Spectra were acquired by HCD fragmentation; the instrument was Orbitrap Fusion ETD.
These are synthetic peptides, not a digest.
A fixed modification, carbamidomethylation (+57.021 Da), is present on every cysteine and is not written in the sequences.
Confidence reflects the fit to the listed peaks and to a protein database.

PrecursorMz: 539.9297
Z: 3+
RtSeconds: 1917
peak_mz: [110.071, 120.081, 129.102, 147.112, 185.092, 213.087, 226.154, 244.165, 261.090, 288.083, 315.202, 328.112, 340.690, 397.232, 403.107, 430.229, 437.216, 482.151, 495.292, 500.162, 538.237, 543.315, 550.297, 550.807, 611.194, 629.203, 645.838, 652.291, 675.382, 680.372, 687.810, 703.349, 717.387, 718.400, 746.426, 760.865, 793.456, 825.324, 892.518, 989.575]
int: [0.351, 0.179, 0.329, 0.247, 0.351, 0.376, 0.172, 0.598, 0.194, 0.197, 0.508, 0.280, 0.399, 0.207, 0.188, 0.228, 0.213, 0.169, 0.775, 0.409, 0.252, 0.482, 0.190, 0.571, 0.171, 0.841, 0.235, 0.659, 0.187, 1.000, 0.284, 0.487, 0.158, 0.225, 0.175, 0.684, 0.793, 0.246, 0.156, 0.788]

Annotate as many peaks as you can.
{"y1 +K": 147.112, "y2 +P": 244.165, "y3 +A": 315.202, "y4 +D": 430.229, "y5 +L": 543.315, "y6 +H": 680.372, "y6^2+": 340.690, "y7 +L": 793.456, "y7^2+": 397.232, "y8 +V": 892.518, "y9 +P": 989.575, "y9^2+": 495.292, "y12^2+ +GDE": 645.838, "y13^2+ +D": 703.349, "y14^2+ +D": 760.865, "b2 +PD": 213.087, "b3 +D": 328.112, "b5 +GD": 500.162, "b6 +E": 629.203, "b8 +PV": 825.324, "b10^2+ +LH": 538.237, "b12^2+ +LD": 652.291, "b13^2+ +A": 687.810, "y1-18": 129.102, "y2-18": 226.154, "y10-18^2+": 550.807, "b5-18": 482.151, "b6-18": 611.194, "a2": 185.092, "internal-DDG": 288.083, "internal-DDGD": 403.107, "internal-HLDA": 437.216, "internal-PVLHLD": 675.382, "Imm-H": 110.071}

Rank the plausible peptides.
1. PDDGDEPVLHLDAPK (confidence 99%)

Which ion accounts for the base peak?
m/z 680.372: y6, the last 6 residues (HLDAPK), charge 1+.

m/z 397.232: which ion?
Ion y7^2+ is the peak at m/z 397.232: the last 7 residues (LHLDAPK), charge 2+.